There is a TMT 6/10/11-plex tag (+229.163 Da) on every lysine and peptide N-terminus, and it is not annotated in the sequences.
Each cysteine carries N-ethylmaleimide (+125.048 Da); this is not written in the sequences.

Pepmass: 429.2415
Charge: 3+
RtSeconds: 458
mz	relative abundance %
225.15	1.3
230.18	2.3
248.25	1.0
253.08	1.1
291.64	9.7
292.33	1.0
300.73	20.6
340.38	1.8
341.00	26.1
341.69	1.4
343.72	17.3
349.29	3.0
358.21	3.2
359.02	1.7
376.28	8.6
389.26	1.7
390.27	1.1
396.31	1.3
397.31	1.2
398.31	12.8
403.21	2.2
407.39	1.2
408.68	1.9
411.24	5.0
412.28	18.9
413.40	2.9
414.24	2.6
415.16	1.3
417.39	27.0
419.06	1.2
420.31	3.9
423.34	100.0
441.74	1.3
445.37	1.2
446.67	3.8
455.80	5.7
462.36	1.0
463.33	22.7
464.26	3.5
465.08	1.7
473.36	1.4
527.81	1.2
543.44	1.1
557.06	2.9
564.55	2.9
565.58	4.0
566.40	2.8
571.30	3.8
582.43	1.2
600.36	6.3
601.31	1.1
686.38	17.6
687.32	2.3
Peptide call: GHFDHSK
Assignment confidence: 95%
Competing matches: none
Monoisotopic mass: 1284.6981 Da
Error: +3.6 ppm
Intensity explained: 62%
Protein: Surfeit locus protein 1 (Surf1, P09925)
Position in protein: 131-137
Precursor neutral mass: 1284.703 Da
Order not shown by the fragments: G1-F3
Identified fragments:
423.34: prec-H2O^3+
463.33: y2
300.73: y3^2+
412.28: b5^2+
686.38: b4
343.72: b4^2+
376.28: y1
600.36: y3
455.80: b6^2+
446.67: b6-H2O^2+
571.30: b3
464.26: y2 iso1
687.32: b4 iso1
403.21: b5-H2O^2+
601.31: y3 iso1

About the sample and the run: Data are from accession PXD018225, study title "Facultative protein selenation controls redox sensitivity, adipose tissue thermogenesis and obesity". This one is from Mus musculus. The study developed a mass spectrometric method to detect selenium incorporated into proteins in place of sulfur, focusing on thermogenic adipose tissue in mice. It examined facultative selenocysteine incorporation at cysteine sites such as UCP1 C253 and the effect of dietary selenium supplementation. Digestion protease: trypsin. Peptides were fragmented with CID and the spectra were recorded on LTQ Orbitrap Velos. MS2 resolution: low (0.5 m/z tolerance).